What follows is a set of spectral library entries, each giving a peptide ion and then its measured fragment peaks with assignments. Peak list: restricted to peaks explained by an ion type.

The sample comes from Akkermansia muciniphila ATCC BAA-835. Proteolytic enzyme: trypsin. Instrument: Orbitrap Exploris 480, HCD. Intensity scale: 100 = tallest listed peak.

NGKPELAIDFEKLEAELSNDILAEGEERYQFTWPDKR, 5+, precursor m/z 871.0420
120.081 ... 10 = imm. F
159.091 ... 6 = imm. W
175.119 ... 15 = y1
283.139 ... 11 = b3-NH3
300.168 ... 6 = b3
303.214 ... 31 = y2
317.110 ... 12 = int(SND)
430.194 ... 8 = int(LSND)
515.293 ... 8 = y4
639.341 ... 7 = b6
675.669 ... 7 = y16+++
710.385 ... 9 = b7
738.702 ... 13 = b20+++
763.379 ... 6 = y11++
792.908 ... 16 = b14++
823.466 ... 7 = b8
828.425 ... 19 = b15++
856.415 ... 39 = y13++
892.960 ... 29 = b16++
920.937 ... 43 = y14++
938.503 ... 8 = b9
949.500 ... 26 = y7
956.454 ... 100 = y15++
993.011 ... 9 = b18++
993.517 ... 12 = b18++ isotope
1012.998 ... 91 = y16++
1041.512 ... 8 = b19-NH3++
1042.006 ... 16 = b19-NH3++ isotope
1069.541 ... 15 = y17++
1099.029 ... 6 = b20-NH3++
1107.557 ... 65 = b20++
1127.060 ... 10 = y18++
1164.100 ... 16 = b21++
1175.581 ... 9 = y19-NH3++
1184.050 ... 5 = y19++
1227.585 ... 5 = y20++
Confidence: very strong, 99%

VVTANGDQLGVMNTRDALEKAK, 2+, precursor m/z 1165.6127
129.102 ... 12 = y1-H2O
171.149 ... 8 = a2
199.144 ... 10 = b2
218.151 ... 9 = y2
282.182 ... 5 = b3-H2O
287.136 ... 3 = int(TAN)
300.192 ... 10 = b3
328.235 ... 4 = y3-H2O
346.245 ... 26 = y3
353.219 ... 8 = b4-H2O
371.228 ... 6 = b4
386.204 ... 4 = int(VTAN)
457.276 ... 5 = y4-H2O
475.287 ... 13 = y4
485.271 ... 5 = b5
588.370 ... 7 = y5
640.292 ... 3 = b7-NH3
657.320 ... 15 = b7
659.410 ... 24 = y6
767.369 ... 3 = b8-H2O
768.356 ... 3 = b8-NH3
774.435 ... 5 = y7
785.381 ... 8 = b8
828.942 ... 8 = y15-NH3++
837.455 ... 25 = y15++
837.955 ... 31 = y15++ isotope
880.455 ... 3 = b9-H2O
881.444 ... 4 = b9-NH3
898.459 ... 8 = b9
923.474 ... 7 = y17++
923.984 ... 9 = y17++ isotope
928.479 ... 5 = b18++
930.534 ... 3 = y8
955.477 ... 6 = b10
971.993 ... 3 = y18-NH3++
980.495 ... 13 = y18++
984.478 ... 4 = b19-NH3++
992.988 ... 3 = b19++
1016.020 ... 11 = y19++
1016.521 ... 15 = y19++ isotope
1031.578 ... 4 = y9
1048.538 ... 3 = b20-NH3++
1054.558 ... 4 = b11
1057.043 ... 4 = b20++
1057.542 ... 10 = y20-H2O++
1066.550 ... 27 = y20++
1067.043 ... 43 = y20++ isotope
1083.553 ... 6 = b21-H2O++
1084.058 ... 11 = b21-NH3++
1092.564 ... 35 = b21++
1116.076 ... 4 = y21++
1116.580 ... 7 = y21++ isotope
1145.629 ... 11 = y10
1156.599 ... 40 = precursor-H2O++
1157.103 ... 100 = precursor-NH3++
1276.667 ... 16 = y11
1375.739 ... 4 = y12
1415.726 ... 3 = y13-NH3
1432.761 ... 22 = y13
1545.827 ... 7 = y14
1671.829 ... 8 = b16
1673.894 ... 12 = y15
1855.950 ... 4 = b18
1984.996 ... 4 = b19
1985.988 ... 6 = b19 isotope
Confidence: very strong, 99%

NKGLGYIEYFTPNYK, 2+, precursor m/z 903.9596
120.081 ... 9 = imm. F
129.102 ... 75 = y1-H2O
136.075 ... 18 = imm. Y
147.113 ... 12 = y1
226.118 ... 33 = b2-NH3
243.145 ... 26 = b2
272.172 ... 7 = a3
282.154 ... 9 = b3-H2O
283.141 ... 7 = b3-NH3
300.167 ... 25 = b3
310.176 ... 14 = y2
385.258 ... 9 = a4
413.251 ... 22 = b4
424.217 ... 6 = y3
470.271 ... 7 = b5
504.247 ... 14 = y4-NH3
521.272 ... 100 = y4
622.319 ... 30 = y5
633.335 ... 14 = b6
746.425 ... 11 = b7
769.388 ... 17 = y6
846.938 ... 9 = y14++
847.436 ... 15 = y14++ isotope
875.464 ... 8 = b8
895.451 ... 15 = precursor-NH3++
932.453 ... 18 = y7
1038.538 ... 8 = b9
1061.496 ... 26 = y8
1174.580 ... 27 = y9
1185.607 ... 9 = b10
1268.635 ... 6 = b11-H2O
1286.651 ... 16 = b11
1337.649 ... 12 = y10
1394.672 ... 38 = y11
1507.750 ... 8 = y12
1564.771 ... 28 = y13
1565.774 ... 31 = y13 isotope
Confidence: very strong, 99%

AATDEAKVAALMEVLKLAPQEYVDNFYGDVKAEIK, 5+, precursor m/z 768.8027
102.055 ... 18 = imm. E
104.053 ... 39 = imm. M
115.087 ... 56 = a2
120.081 ... 27 = imm. F
129.102 ... 68 = y1-H2O
130.086 ... 9 = y1-NH3
136.076 ... 100 = imm. Y
143.081 ... 34 = b2
147.113 ... 22 = y1
226.119 ... 23 = b3-H2O
230.077 ... 12 = int(DN)
242.186 ... 16 = y2-H2O
244.129 ... 8 = b3
260.197 ... 41 = y2
261.090 ... 19 = int(ME)
355.161 ... 34 = int(PQE)
360.160 ... 11 = int(MEV)
370.245 ... 11 = int(AKVA)
377.145 ... 10 = int(DNF)
460.277 ... 21 = y4
464.741 ... 12 = b10++
488.197 ... 9 = b5
511.780 ... 17 = y9++
521.283 ... 17 = b11++
559.235 ... 16 = b6
585.314 ... 14 = y10++
586.805 ... 10 = b12++
588.373 ... 14 = y5
642.333 ... 33 = y11++
651.316 ... 18 = b13++
672.333 ... 28 = y17+++
687.329 ... 8 = b7
699.848 ... 66 = y12++
732.317 ... 11 = int(PQEYVD)
749.383 ... 57 = y13++
776.406 ... 9 = y20+++
776.736 ... 15 = y20+++ isotope
786.401 ... 33 = b8
802.470 ... 11 = y7
814.104 ... 16 = y21+++
830.915 ... 45 = y14++
842.470 ... 17 = y8-NH3
857.439 ... 28 = b9
859.488 ... 72 = y8
877.991 ... 16 = b17++
890.138 ... 25 = y23+++
895.441 ... 32 = y15++
910.458 ... 9 = b10-H2O
913.510 ... 43 = b18++
928.474 ... 77 = b10
933.814 ... 16 = y24+++
934.151 ... 33 = y24+++ isotope
950.957 ... 9 = y16-NH3++
999.486 ... 12 = y17-NH3++
1007.994 ... 45 = y17++
1022.553 ... 63 = y9
1026.066 ... 11 = b20++
1041.562 ... 59 = b11
1090.592 ... 22 = b21++
1100.063 ... 14 = y19++
1164.110 ... 9 = y20++
1169.622 ... 15 = y10
1172.609 ... 15 = b12
1283.665 ... 12 = y11
1398.695 ... 19 = y12
Confidence: very strong, 99%